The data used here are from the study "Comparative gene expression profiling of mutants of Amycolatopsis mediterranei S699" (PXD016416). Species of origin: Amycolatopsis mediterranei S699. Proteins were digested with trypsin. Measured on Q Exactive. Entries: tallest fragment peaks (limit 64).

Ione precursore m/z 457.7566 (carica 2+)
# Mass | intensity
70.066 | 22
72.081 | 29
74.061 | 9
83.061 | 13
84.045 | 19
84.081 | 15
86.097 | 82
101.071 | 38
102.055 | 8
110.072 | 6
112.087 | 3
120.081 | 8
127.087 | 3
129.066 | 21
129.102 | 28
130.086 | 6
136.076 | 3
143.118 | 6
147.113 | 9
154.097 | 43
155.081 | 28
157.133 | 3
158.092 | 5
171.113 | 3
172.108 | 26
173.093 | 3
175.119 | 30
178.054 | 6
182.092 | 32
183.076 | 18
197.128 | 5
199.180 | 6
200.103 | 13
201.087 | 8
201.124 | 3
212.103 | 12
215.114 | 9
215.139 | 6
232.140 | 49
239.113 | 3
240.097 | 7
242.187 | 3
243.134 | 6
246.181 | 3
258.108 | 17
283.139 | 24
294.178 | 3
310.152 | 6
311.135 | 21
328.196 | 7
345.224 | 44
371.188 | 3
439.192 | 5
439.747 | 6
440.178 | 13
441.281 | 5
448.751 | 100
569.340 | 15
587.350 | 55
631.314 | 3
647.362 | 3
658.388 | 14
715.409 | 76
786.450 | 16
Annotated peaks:
175.119 → y1 +R
232.140 → y2 +G
345.224 → y3 +L
587.350 → y5 +EL
294.178 → y5²⁺
658.388 → y6 +A
715.409 → y7 +G
786.450 → y8 +A
200.103 → b2 +QA
158.092 → y1-NH3
215.114 → y2-NH3
328.196 → y3-NH3
441.281 → y4-NH3
569.340 → y5-H2O
182.092 → b2-H2O
183.076 → b2-NH3
239.113 → b3-H2O
240.097 → b3-NH3
310.152 → b4-H2O
311.135 → b4-NH3
439.192 → b5-H2O
440.178 → b5-NH3
101.071 → a1
172.108 → a2
448.751 → prec-H2O²⁺
129.066 → internal AG
143.118 → internal LG-CO
171.113 → internal LG
173.093 → internal AE-CO
201.087 → internal AE
215.139 → internal EL-CO
243.134 → internal EL
258.108 → internal GAE
84.045 → Imm-E-H2O
86.097 → Imm-L/I
102.055 → Imm-E
112.087 → Imm-R-NH3
Peptide candidates:
- QAGAELLGR, near certain, 99%
Chemical formula: C38H67N13O13 | Precursor mass error: +0.6 ppm | Share of listed intensity explained: 72% | Protein match: Glycerol-3-phosphate dehydrogenase [NAD(P)+] (gpsA, A0A9R0NT76) | Precursor neutral mass: 913.499 Da | Order not fixed by the main ion series: E5-L6